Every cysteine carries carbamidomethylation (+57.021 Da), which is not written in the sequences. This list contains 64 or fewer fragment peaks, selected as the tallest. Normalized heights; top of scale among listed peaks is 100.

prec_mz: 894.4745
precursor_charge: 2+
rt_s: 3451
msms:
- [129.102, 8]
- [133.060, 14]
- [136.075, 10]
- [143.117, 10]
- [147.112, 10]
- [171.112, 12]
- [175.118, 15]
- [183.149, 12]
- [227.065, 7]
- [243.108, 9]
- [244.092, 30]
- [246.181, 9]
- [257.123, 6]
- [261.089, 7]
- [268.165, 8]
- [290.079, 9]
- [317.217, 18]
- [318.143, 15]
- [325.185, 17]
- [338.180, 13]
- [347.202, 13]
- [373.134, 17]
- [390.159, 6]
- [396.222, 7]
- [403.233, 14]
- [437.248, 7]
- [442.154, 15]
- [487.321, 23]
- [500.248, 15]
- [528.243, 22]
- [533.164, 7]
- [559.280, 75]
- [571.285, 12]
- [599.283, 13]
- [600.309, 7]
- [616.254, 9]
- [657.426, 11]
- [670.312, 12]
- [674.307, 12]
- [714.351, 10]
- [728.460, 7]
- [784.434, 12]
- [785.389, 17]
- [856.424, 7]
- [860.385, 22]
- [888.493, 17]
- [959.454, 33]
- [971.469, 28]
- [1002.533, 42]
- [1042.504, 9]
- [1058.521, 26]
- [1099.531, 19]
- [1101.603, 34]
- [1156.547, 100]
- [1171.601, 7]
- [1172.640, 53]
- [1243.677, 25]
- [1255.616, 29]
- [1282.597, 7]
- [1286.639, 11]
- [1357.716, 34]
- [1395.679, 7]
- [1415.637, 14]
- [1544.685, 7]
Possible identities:
1. YGPLNAAVNCAGIGIAVK (0.99)
Formula: C79H130N22O23S
Theoretical neutral mass: 1786.9400 Da
Share of listed intensity explained: 37%
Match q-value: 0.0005
Protein: 3-hydroxyacyl-CoA dehydrogenase type-2 (LOC116304314, A0A6P8ISE0)
Measured neutral mass: 1786.934 Da
Order not shown by the fragments: Y1-G2, G12-I13, G14-I15
Fragment annotation: {"y_1-H2O": 129.102, "immonium Y": 136.075, "y_1": 147.112, "y_2": 246.181, "internal-NAA": 257.123, "internal-GPL": 268.165, "y_3": 317.217, "b_3": 318.143, "internal-PLN": 325.185, "internal-PLNA": 396.222, "y_5": 487.321, "b_5-NH3": 528.243, "b_6-NH3": 599.283, "y_7": 657.426, "b_7-NH3": 670.312, "y_8": 728.460, "y_16 2+": 784.434, "y_9": 888.493, "y_10": 1002.533, "y_11": 1101.603, "y_12": 1172.640, "y_13": 1243.677, "y_14": 1357.716}

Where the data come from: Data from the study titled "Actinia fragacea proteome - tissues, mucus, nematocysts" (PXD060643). Taxon: Actinia fragacea. Sample conditions: extract: SDT buffer protein extract, trypsin digest. The proteins had been digested by trypsin. The peptides were measured on Q Exactive HF.